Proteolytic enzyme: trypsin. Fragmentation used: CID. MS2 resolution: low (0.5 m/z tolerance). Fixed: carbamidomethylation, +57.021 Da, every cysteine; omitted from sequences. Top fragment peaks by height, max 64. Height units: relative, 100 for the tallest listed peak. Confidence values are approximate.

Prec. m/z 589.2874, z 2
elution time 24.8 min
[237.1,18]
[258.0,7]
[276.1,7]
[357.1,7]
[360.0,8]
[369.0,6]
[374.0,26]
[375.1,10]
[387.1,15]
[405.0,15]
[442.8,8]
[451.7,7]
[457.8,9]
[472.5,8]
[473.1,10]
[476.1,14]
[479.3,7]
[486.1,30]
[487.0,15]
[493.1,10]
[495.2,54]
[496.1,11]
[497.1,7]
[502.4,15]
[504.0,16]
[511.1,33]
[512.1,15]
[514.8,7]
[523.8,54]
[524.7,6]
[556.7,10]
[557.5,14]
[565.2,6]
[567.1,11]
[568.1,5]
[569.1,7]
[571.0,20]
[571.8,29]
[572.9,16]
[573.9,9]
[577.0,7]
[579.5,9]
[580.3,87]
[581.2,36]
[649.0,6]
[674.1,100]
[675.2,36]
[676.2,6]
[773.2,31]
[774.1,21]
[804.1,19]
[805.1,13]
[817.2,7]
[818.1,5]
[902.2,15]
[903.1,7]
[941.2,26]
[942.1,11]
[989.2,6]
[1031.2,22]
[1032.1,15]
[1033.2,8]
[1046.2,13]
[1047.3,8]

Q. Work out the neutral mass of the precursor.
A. In daltons, 1176.560, from (m/z − 1.00728) × 2.

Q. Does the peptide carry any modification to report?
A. No, nothing to report.

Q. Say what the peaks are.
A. 258.0 b3-H2O | 357.1 y3-NH3 | 374.0 y3 | 387.1 y6^2+ | 405.0 b4 | 451.7 y7^2+ | 476.1 a5 | 486.1 y8-H2O^2+ or b5-H2O | 493.1 y4-H2O | 495.2 y8^2+ | 504.0 b5 | 511.1 y4 | 512.1 y4 iso1 | 523.8 y9^2+ | 580.3 precursor-H2O^2+ | 649.0 b6-H2O | 674.1 y5 | 675.2 y5 iso1 | 773.2 y6 | 804.1 b7 | 902.2 y7 | 903.1 y7 iso1 | 989.2 y8 | 1031.2 b9 | 1032.1 b9 iso1 | 1046.2 y9 | 1047.3 y9 iso1

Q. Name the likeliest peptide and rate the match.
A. MGSEVYHNLK [0.99]

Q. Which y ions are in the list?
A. y3, y4, y5, y6, y7, y8 and y9.

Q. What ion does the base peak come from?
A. The peak at m/z 674.1 is the ion y5, which here means the last 5 residues (YHNLK), charge 1+.

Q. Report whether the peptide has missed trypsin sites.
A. Missed sites: 0.

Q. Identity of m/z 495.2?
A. Identity of m/z 495.2: y8^2+ - the last 8 residues (SEVYHNLK), charge 2+.